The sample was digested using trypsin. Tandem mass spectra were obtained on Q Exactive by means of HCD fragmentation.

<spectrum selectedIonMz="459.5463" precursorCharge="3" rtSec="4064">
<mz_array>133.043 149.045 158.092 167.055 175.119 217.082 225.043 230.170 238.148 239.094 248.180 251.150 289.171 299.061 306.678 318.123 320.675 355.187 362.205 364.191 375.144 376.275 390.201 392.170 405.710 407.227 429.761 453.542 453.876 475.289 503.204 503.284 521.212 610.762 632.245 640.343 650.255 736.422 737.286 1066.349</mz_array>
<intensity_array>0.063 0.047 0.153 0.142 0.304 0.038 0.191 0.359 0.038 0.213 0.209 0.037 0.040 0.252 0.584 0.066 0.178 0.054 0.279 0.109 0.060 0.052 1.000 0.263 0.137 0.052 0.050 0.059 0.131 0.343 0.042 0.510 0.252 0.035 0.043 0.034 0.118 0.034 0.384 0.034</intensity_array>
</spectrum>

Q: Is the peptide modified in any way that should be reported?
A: Yes (a TMT 6/10/11-plex tag on the N-terminus, carbamidomethylation on C1 and carbamidomethylation on C8).

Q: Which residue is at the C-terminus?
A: Arginine, symbol R.

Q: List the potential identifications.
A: {"(+229.16)-C(+57.02)IHSEEGC(+57.02)R": 0.99}

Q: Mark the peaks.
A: C(cam) immonium at 133.043, y1-NH3 at 158.092, y1 at 175.119, internal SE at 217.082, intact tag at 230.170, internal IH at 251.150, y2-NH3 at 318.123, b3^2 at 320.675, b4-H2O^2 at 355.187, a1 at 362.205, b4^2 at 364.191, y3-NH3 at 375.144, b1 at 390.201, y3 at 392.170, precursor-H2O^3 at 453.542, a2 at 475.289, y4-H2O at 503.204, b2 at 503.284, y4 at 521.212, y5-H2O at 632.245, b3 at 640.343, y5 at 650.255, y6 at 737.286

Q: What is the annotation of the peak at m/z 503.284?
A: The m/z 503.284 peak is b2, meaning the first 2 residues (CI), charge 1+.

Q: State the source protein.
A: TNF receptor-associated factor 4 (TRAF4, Q9BUZ4), residues 83 to 91.

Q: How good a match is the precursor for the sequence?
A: Calculation gives m/z 459.5465, hence an error of -0.4 ppm.